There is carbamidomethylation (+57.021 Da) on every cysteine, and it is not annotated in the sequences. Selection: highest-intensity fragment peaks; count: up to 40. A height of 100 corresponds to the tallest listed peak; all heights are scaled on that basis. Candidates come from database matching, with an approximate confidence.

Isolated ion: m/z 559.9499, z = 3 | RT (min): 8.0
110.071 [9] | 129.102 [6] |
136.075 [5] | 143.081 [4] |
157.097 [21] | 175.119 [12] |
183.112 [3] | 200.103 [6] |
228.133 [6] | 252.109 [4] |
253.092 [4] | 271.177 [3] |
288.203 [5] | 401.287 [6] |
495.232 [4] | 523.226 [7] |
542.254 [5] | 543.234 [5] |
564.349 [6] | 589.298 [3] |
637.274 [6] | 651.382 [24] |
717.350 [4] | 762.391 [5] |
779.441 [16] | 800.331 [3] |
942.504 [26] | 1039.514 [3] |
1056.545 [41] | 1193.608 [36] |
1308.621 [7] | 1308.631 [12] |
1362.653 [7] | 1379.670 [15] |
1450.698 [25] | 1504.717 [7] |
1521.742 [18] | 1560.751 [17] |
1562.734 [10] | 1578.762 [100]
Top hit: VGAAADHNYQSYILR (prob. 99%)
Modifications: none
Precursor error: +0.5 ppm
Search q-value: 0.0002
Neutral mass: 1676.828 Da
Residues whose order the peaks leave open: none
Peak assignments:
110.071 [9] (imm. H) | 129.102 [6] (a2) |
136.075 [5] (imm. Y) | 143.081 [4] (internal AA) |
157.097 [21] (b2) | 175.119 [12] (y1) |
183.112 [3] (n/a) | 200.103 [6] (internal GAA) |
228.133 [6] (b3) | 252.109 [4] (internal HN) |
253.092 [4] (internal DH) | 271.177 [3] (y2-NH3) |
288.203 [5] (y2) | 401.287 [6] (y3) |
495.232 [4] (n/a) | 523.226 [7] (n/a) |
542.254 [5] (n/a) | 543.234 [5] (internal HNYQ) |
564.349 [6] (y4) | 589.298 [3] (n/a) |
637.274 [6] (n/a) | 651.382 [24] (y5) |
717.350 [4] (y12-NH3++) | 762.391 [5] (n/a) |
779.441 [16] (y6) | 800.331 [3] (n/a) |
942.504 [26] (y7) | 1039.514 [3] (y8-NH3) |
1056.545 [41] (y8) | 1193.608 [36] (y9) |
1308.621 [7] (n/a) | 1308.631 [12] (y10) |
1362.653 [7] (y11-NH3) | 1379.670 [15] (y11) |
1450.698 [25] (y12) | 1504.717 [7] (y13-NH3) |
1521.742 [18] (y13) | 1560.751 [17] (y14-H2O) |
1562.734 [10] (n/a) | 1578.762 [100] (y14)

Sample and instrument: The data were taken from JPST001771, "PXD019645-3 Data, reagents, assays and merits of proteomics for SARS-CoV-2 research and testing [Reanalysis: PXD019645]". Experimental condition: material: cells. Digestion enzyme: trypsin. Acquired on Orbitrap Fusion Lumos.